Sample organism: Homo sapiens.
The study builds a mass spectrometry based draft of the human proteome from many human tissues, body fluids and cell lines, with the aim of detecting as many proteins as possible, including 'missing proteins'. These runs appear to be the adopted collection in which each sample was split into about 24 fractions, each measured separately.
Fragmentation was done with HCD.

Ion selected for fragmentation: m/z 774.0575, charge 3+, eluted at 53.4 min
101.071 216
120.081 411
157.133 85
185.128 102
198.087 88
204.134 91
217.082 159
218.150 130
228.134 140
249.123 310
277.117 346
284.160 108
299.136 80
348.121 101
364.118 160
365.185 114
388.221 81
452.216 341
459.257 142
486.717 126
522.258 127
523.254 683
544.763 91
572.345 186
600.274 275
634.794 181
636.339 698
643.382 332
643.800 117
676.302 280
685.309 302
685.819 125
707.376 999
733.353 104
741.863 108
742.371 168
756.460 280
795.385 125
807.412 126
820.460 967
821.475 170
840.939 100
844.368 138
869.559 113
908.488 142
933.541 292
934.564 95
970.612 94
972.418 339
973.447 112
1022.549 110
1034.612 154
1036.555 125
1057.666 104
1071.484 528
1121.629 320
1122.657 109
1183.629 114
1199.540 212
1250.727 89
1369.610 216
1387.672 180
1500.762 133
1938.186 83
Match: FENTNHTQVQSTLLALASM(+15.99)AK (99%)
Calculated monoisotopic mass: 2319.1529 Da
Mass error: -1.0 ppm
Matched intensity: 72%
From protein: Calponin-1 (CNN1, P51911)
Location: 112-132
Observed mass: 2319.151 Da
Residues whose order the peaks leave open: F1-E2, N3-T7, A20-K21
Annotation:
218.150: y2 +AK
365.185: y3 +M(+15.99)
452.216: y4 +S
523.254: y5 +A
636.339: y6 +L
707.376: y7 +A
820.460: y8 +L
933.541: y9 +L
1121.629: y11 +ST
277.117: b2 +FE
844.368: b7
972.418: b8 +Q
486.717: b8²⁺
1071.484: b9 +V
1199.540: b10 +Q
600.274: b10²⁺
643.800: b11²⁺ +S
807.412: b14²⁺ +TLL
388.221: y4-CH4SO
459.257: y5-CH4SO
643.382: y7-CH4SO
756.460: y8-CH4SO
634.794: b11-H2O²⁺
1369.610: b12-H2O
685.309: b12-H2O²⁺
741.863: b13-H2O²⁺
249.123: a2
157.133: internal LA-CO
185.128: internal LA
228.134: internal QV
101.071: Imm-Q
120.081: Imm-F
742.371: b13-H2O²⁺+i